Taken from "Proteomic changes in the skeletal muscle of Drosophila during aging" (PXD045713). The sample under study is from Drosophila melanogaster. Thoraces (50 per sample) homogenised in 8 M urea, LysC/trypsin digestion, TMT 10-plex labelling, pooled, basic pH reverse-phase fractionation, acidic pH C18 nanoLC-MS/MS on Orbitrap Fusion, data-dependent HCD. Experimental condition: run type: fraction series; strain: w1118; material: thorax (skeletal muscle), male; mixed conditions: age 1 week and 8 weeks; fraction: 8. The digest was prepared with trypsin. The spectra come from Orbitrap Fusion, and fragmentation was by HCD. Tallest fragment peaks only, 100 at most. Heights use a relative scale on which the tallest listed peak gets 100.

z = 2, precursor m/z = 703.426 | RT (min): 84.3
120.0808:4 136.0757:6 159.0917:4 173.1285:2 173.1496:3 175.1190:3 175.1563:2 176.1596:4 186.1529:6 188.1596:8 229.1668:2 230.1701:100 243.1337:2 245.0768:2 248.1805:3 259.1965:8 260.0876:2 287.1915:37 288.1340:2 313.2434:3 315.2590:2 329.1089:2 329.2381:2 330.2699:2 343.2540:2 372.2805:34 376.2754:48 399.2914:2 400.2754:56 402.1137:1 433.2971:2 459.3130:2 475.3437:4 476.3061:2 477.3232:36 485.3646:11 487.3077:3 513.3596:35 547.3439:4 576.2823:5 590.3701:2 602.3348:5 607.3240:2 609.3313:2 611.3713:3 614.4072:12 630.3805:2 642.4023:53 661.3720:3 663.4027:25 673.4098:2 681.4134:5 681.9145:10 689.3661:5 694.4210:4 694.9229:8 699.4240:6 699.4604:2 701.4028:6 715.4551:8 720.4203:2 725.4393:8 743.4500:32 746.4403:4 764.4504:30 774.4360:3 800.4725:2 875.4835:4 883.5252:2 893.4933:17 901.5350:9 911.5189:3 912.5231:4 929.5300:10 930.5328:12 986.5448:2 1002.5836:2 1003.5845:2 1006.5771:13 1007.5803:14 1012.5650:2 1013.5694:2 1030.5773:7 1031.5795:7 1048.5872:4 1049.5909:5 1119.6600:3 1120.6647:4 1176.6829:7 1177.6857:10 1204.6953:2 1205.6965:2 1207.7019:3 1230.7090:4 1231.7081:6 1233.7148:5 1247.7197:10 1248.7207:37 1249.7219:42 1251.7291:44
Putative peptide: (+229.16)-GLLETWTK(+229.16) (99%)
Formula: C60[13C]8H110N12[15N]2O17
Monoisotopic mass: 1404.8382 Da
Cleavages seen: 7 of 7
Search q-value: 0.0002
From protein: Phosphotransferase (Hex-A, Q9W330)
Protein positions: 237-244
Species: Drosophila melanogaster
Order taken from the database: none
Peak annotations:
y1: 376.28
y2: 477.32
y3: 663.40
y4: 764.45
y5: 893.49
y6: 1006.58
y7: 1119.66
b1: 287.19
b2: 400.28
b3: 513.36
b4: 642.40
b5: 743.45
b6: 929.53
b7: 1030.58
y2-H2O: 459.31
y4-H2O: 746.44
y5-H2O: 875.48
b5-H2O: 725.44
b6-H2O: 911.52
b7-H2O: 1012.57
a1: 259.20
a2: 372.28
a3: 485.36
a4: 614.41
a5: 715.46
a6: 901.54
a7: 1002.58
p-H2O++: 694.42
int. LE: 243.13
int. TW: 288.13
Imm-W: 159.09
whole tag: 230.17
b6-H2O isotope: 912.52
b6 isotope: 930.53
y6 isotope: 1007.58
b7-H2O isotope: 1013.57
b7 isotope: 1031.58
y7 isotope: 1120.66